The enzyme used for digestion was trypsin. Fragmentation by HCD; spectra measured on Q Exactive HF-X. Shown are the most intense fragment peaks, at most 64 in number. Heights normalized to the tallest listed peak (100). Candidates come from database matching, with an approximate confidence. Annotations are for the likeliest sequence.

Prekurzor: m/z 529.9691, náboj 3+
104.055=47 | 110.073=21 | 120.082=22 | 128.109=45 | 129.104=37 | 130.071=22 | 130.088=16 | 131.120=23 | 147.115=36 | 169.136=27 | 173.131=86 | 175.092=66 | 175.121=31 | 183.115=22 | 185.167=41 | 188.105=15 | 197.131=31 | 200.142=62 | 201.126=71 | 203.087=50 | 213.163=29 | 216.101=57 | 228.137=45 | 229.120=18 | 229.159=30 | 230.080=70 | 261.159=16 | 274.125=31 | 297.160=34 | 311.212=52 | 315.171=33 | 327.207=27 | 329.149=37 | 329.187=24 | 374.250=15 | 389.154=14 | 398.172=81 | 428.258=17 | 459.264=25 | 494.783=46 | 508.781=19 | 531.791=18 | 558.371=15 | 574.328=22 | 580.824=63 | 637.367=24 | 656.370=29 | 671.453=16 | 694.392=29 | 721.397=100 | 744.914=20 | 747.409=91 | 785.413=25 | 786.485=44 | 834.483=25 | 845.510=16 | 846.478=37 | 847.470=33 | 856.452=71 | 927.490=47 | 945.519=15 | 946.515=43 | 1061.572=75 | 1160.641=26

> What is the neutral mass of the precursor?
The value is 1586.885 Da, the product of (m/z − 1.00728) and 3.

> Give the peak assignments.
175.121 [y1], 747.409 [y6], 846.478 [y7], 1061.572 [y9], 1160.641 [y10], 580.824 [y10 2+], 637.367 [y11 2+], 694.392 [y12 2+], 744.914 [y13 2+], 201.126 [b2], 315.171 [b3], 428.258 [b4], 183.115 [b2-H2O], 297.160 [b3-H2O], 173.131 [a2], 327.207 [NLV internal], 329.187 [TNL internal]

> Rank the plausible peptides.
{"VTNLVNTVSELKDR": 0.99}

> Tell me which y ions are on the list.
y1, y6, y7, y9, y10, y11, y12 and y13.

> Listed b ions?
b2, b3 and b4.